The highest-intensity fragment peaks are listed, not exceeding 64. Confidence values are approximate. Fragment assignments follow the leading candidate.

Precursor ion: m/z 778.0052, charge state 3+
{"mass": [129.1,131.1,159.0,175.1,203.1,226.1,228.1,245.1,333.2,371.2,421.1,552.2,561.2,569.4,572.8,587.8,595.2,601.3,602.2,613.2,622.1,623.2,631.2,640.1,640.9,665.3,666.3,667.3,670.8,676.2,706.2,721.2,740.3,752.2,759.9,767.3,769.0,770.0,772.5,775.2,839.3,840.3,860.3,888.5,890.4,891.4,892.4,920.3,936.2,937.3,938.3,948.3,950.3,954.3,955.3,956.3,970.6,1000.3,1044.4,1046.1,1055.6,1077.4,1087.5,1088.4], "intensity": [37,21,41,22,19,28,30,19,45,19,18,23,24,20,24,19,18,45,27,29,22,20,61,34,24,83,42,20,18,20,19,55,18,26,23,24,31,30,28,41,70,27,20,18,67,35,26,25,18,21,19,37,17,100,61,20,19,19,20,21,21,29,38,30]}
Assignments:
175.1	y1
421.1	y3
665.3	y5
752.2	y6
839.3	y7
954.3	y8
595.2	y15^3
950.3	y16^2
1000.3	y17^2
1044.4	y18^2
1087.5	y19^2
159.0	b2
948.3	b9
1077.4	b10
640.1	b12^2
937.3	y8-NH3
587.8	b11-H2O^2
631.2	b12-H2O^2
131.1	a2
920.3	a9
333.2	b4 or y5^2
666.3	y5 iso1
840.3	y7 iso1
955.3	y8 iso1
Assignment: ASSSTDRQDEDSVDSSPM[+15.9949]VFR
Reliability: 0.99
Runners-up: n/a
Molecular formula: C92H146N28O41S
Theoretical neutral mass: 2330.9921 Da
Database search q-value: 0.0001
Precursor neutral mass: 2330.994 Da

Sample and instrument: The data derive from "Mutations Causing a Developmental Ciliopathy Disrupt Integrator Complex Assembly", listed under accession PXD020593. The study covers Drosophila melanogaster and Homo sapiens. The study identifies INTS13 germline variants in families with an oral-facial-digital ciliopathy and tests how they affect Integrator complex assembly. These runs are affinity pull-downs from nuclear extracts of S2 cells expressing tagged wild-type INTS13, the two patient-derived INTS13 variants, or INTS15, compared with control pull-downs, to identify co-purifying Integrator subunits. Conditions of this sample: strain: S2. Peptides were generated by digestion with trypsin. MS/MS acquired on Orbitrap Fusion. Expect fragment mass errors of up to 0.5 m/z.